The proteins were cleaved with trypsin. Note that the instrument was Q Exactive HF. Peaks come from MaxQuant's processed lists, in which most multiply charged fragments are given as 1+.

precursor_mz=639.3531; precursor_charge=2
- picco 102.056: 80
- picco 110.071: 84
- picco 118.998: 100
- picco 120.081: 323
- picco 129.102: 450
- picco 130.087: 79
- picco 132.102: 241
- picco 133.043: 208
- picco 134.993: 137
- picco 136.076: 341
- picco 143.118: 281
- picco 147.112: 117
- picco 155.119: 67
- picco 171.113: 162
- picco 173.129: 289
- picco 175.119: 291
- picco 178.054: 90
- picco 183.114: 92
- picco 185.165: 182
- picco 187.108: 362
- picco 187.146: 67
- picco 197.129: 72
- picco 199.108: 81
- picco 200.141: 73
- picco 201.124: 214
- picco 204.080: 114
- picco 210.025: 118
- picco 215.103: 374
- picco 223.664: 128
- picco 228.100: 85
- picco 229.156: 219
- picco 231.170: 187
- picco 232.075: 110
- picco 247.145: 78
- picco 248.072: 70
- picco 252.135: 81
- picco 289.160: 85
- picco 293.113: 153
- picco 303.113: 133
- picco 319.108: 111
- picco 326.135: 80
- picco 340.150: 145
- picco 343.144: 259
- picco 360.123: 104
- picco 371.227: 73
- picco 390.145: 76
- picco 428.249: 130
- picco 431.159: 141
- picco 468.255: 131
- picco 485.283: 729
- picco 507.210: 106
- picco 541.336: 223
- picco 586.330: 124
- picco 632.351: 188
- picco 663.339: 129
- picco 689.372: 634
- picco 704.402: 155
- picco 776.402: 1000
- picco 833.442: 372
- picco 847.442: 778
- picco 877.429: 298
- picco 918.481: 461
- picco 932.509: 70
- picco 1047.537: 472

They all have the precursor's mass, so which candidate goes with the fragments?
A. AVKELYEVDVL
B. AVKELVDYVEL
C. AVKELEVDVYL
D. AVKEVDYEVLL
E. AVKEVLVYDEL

Select A (AVKELYEVDVL).

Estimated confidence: very strong, 99%
Peak labels: 102.056: imm(E), 132.102: y1, 136.076: imm(Y), 143.118: a2, 171.113: b2, 231.170: y2, 428.249: b4, 541.336: b5, 704.402: b6, 833.442: b7, 932.509: b8, 1047.537: b9